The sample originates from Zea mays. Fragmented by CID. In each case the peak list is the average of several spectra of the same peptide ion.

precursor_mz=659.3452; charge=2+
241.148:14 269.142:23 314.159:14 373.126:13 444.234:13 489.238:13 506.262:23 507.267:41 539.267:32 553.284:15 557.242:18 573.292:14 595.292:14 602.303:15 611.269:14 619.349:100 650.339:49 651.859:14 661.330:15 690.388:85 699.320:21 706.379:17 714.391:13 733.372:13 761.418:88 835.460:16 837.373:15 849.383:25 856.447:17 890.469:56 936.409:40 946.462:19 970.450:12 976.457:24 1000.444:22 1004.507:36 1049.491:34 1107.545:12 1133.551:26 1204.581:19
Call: LAENEAALSLMR (99%)
Modified residues: none
Molecular formula: C55H96N16O19S
Matched intensity: 55%
Bonds covered: 8 of 11
Residues whose order the peaks leave open: S9-R12
Labelled peaks: 314.159 (b3) | 373.126 (int(ENE)) | 489.238 (y4-NH3) | 506.262 (y4) | 557.242 (b5) | 602.303 (y5-NH3) | 611.269 (b6-NH3) | 619.349 (y5) | 650.339 (p-H2O^2) | 690.388 (y6) | 699.320 (b7) | 761.418 (y7) | 890.469 (y8) | 1004.507 (y9) | 1133.551 (y10) | 1204.581 (y11)